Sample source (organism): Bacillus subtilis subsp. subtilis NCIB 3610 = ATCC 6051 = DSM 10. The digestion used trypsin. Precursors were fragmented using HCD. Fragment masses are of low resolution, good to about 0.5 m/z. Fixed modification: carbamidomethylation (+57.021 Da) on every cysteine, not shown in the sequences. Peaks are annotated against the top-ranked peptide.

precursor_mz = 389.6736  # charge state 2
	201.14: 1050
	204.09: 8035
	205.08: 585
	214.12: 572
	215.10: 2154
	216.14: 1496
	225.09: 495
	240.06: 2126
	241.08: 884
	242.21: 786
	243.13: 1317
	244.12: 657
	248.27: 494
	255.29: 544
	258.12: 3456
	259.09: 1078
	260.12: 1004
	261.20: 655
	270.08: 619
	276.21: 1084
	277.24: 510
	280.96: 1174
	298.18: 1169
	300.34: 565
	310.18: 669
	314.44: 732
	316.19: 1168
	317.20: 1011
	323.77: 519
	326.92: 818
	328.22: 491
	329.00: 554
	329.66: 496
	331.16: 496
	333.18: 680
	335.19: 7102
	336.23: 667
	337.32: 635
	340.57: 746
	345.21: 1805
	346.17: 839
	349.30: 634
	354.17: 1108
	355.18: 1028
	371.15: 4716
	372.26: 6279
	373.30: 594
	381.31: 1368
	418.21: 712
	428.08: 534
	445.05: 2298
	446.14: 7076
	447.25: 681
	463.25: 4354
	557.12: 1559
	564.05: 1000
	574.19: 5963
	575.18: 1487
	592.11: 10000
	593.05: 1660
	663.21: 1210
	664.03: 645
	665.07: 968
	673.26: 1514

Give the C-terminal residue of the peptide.
K (lysine).

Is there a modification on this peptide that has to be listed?
No, nothing to report.

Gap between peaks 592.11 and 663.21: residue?
Subtraction gives 71.10, which matches the residue mass of alanine (A) (71.04).

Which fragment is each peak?
204.09 is y2 +GK; 335.19 is y3 +M; 463.25 is y4 +Q; 592.11 is y5 +E; 663.21 is y6 +A; 316.19 is b3 +DAE; 557.12 is b5-H2O; 593.05 is y5 isotope; 664.03 is y6 isotope

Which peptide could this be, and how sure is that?
DAEQMGK (high)

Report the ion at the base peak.
Peak at m/z 592.11, assigned y5: the last 5 residues (EQMGK), charge 1+.

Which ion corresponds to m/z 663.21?
The identity of the m/z 663.21 peak is y6: the last 6 residues (AEQMGK), charge 1+.

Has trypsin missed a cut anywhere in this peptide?
There are none.